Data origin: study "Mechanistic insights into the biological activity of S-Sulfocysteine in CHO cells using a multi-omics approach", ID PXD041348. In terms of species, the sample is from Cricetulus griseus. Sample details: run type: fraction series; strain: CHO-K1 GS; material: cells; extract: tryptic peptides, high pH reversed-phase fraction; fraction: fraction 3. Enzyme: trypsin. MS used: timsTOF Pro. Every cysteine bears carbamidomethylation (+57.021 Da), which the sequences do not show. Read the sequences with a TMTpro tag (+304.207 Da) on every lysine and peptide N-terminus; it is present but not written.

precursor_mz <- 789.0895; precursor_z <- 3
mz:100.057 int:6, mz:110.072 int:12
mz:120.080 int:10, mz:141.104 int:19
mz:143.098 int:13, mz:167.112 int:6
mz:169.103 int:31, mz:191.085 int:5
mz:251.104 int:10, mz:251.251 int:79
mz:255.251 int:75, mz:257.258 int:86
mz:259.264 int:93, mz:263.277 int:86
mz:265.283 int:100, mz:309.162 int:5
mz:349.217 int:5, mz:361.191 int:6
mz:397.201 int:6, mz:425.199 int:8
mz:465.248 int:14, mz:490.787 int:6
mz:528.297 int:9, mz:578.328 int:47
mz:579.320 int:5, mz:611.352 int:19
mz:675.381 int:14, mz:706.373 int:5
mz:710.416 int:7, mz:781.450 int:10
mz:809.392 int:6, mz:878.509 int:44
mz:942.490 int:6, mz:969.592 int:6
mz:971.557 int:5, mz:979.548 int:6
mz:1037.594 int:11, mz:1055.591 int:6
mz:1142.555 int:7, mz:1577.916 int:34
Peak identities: 578.328 b2; 878.509 y5; 611.352 y2; 675.381 b3; 465.248 b1; 1037.594 b7-18; 781.450 y4; 710.416 y3; 979.548 y6; 1055.591 b7; 942.490 y15-17^2
Ranked matches: {"CLPPPVSMAETPAVCK": "99%"}
PTMs: only the fixed ones | Calculated mass: 2364.2501 Da | Precursor mass error: -1.4 ppm | Share of listed intensity explained: 20% | Cleavages seen: 9 of 15 | Precursor neutral mass: 2364.247 Da | Cleavage: one end was not made by the enzyme | Order not shown by the fragments: P4-S7, M8-E10, C15-K16